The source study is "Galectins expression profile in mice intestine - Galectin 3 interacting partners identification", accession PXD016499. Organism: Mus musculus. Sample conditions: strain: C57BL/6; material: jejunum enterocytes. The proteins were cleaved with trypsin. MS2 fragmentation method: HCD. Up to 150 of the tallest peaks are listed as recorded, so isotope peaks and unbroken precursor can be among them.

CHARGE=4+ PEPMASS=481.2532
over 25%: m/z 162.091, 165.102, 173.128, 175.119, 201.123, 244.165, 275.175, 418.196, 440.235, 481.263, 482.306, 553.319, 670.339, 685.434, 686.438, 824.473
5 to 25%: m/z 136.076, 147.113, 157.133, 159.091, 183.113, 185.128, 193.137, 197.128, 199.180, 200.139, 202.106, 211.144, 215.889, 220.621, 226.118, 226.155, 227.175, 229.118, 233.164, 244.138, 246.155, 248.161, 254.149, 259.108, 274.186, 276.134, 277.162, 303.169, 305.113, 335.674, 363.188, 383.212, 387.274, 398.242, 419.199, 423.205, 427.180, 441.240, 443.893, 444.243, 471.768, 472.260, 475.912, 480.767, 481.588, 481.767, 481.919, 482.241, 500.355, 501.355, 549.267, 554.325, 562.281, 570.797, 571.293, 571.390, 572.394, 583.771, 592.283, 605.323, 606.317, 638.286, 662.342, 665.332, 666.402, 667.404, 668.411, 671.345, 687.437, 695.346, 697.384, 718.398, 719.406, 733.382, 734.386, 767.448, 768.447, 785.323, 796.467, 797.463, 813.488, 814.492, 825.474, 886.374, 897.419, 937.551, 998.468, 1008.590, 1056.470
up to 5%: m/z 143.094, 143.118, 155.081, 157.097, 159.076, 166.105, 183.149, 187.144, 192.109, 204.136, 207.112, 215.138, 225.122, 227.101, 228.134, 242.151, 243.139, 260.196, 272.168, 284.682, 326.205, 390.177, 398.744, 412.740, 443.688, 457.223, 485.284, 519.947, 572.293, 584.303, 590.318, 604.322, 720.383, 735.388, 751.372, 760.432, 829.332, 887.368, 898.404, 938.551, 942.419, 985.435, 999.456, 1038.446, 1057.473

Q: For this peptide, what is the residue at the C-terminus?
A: R, arginine.

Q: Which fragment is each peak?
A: y1 (175.119) | y2 (246.155) | y3 (383.212) | y3^2 (192.109) | y4 (440.235) | y4^2 (220.621) | y5 (553.319) | y5^2 (277.162) | y6 (666.402) | y7 (767.448) | y8 (824.473) | y8^2 (412.740) | y9 (937.551) | y10 (1008.590) | b2 (201.123) | b10 (985.435) | y4-NH3 (423.205) | b2-H2O (183.113) | a2 (173.128) | int AIG (242.151) | y4+i (441.240) | y5+i (554.325) | y6+i (667.404) | y7+i (768.447) | y8+i (825.474) | y9+i (938.551)

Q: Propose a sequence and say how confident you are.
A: {"VTM[+15.9949]GGDHSLAIGTIIGHAR": "95%"}

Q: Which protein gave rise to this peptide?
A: Arginase-2, mitochondrial (Arg2, O08691), residues 114 to 132.

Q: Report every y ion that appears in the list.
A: y1, y2, y3, y4, y5, y6, y7, y8, y9 and y10.